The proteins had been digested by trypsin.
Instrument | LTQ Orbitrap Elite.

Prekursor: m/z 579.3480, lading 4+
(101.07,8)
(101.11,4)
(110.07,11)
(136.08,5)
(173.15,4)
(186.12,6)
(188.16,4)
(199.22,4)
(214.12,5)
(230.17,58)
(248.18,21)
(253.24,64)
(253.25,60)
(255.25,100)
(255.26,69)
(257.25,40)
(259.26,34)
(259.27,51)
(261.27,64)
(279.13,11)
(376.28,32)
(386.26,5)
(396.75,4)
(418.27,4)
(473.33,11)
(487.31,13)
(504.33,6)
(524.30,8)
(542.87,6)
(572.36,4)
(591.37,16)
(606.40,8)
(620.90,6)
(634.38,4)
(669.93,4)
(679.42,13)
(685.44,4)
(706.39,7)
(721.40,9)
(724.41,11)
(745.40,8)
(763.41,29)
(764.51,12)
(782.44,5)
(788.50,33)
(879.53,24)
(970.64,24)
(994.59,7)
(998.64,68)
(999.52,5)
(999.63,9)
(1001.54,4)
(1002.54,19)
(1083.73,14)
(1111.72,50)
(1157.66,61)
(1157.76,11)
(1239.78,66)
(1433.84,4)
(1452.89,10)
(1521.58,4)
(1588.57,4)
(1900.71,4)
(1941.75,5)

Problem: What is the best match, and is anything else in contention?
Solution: [TMT6plex]-NSK[TMT6plex]PIIQVNVGDSQK[TMT6plex] (prob. 99%)

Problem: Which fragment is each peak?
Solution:
  376.28 y1
  504.33 y2
  591.37 y3
  706.39 y4
  763.41 y5
  788.50 b3
  998.64 b5
  1111.72 b6
  1239.78 b7
  669.93 b8^2
  1452.89 b9
  487.31 y2-NH3
  745.40 y5-H2O
  970.64 a5
  1083.73 a6
  101.07 imm(Q)
  230.17 whole tag

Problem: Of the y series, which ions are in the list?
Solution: y1, y2, y3, y4 and y5.

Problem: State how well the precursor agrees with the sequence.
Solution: Theory gives m/z 579.3479; the error is then +0.2 ppm.